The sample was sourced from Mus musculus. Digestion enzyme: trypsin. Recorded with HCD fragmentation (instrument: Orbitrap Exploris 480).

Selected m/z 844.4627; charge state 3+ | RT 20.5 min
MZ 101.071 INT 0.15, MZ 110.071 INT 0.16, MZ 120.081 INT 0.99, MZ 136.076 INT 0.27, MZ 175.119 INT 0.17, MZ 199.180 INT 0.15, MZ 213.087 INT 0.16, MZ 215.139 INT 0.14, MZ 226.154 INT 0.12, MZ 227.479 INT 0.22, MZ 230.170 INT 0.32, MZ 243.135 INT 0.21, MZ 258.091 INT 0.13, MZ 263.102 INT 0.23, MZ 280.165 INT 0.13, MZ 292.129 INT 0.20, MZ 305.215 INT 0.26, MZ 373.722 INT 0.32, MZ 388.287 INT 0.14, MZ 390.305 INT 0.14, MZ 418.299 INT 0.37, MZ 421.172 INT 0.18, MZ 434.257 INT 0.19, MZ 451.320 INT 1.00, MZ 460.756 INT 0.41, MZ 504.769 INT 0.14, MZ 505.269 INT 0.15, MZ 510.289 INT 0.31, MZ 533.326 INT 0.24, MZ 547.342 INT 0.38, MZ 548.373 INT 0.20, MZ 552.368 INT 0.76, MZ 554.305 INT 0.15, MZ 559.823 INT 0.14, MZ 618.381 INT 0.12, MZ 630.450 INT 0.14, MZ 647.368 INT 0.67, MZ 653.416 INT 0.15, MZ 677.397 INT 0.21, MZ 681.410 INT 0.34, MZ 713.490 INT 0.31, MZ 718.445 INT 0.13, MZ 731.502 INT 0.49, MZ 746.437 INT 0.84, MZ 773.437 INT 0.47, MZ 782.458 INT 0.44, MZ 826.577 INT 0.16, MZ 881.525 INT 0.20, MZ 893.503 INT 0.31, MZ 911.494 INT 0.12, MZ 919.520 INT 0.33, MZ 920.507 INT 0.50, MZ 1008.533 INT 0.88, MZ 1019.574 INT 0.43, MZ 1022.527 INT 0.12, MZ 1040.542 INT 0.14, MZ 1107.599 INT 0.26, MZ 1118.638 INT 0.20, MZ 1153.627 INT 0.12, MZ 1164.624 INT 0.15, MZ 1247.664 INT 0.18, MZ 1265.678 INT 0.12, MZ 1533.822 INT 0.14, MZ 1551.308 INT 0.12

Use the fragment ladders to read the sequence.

Neutral mass 2530.366 Da (precursor m/z 844.4627, 3+).

From the C-terminus, the y series, with water plus one proton (19.018) as its origin:
y1 451.320: +432.302 = K(+304.21)
y2 552.368: +101.048 = T
y3 681.410: +129.042 = E
y4 782.458: +101.048 = T
y5 911.494: +129.036 = E
y6 1040.542: +129.048 = E
y7 1153.627: +113.085 = L/I
Step from the last y ion to MH+: 1377.75 = residues not identified by this step

Here is the b series, read from the N-terminus and starting from a proton (1.007):
b1 418.299: +417.292 = L/I with the terminal +304.21
b2 533.326: +115.027 = D
b3 647.368: +114.042 = N
b4 746.437: +99.069 = V
b5 893.503: +147.066 = F
b6 1008.533: +115.030 = D
b7 1107.599: +99.066 = V
b8 1164.624: +57.025 = G
b9 1265.678: +101.054 = T

Given the precursor mass, the b ion at 1265.678 and the y ion at 1153.627 break bonds that are 113.08 apart: L/I

(tmtpro)-LDNVFDVGTLLEETETK(tmtpro), calculated mass 2530.366 Da, is the peptide that was matched. The steps do not tell L from I, so the letters chosen there are not shown by the ladders.

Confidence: 0.99
Assignments: Imm-F at 120.081, internal-TL at 215.139, internal-LE at 243.135, internal-FD at 263.102, intact tag at 305.215, a1 at 390.305, b1 at 418.299, y1 at 451.320, b2 at 533.326, y2 at 552.368, b3 at 647.368, y3 at 681.410, a4 at 718.445, b4 at 746.437, y4 at 782.458, b5 at 893.503, y5 at 911.494, b6 at 1008.533, y6-H2O at 1022.527, y6 at 1040.542, b7 at 1107.599, y7 at 1153.627, b8 at 1164.624, b9-H2O at 1247.664, b9 at 1265.678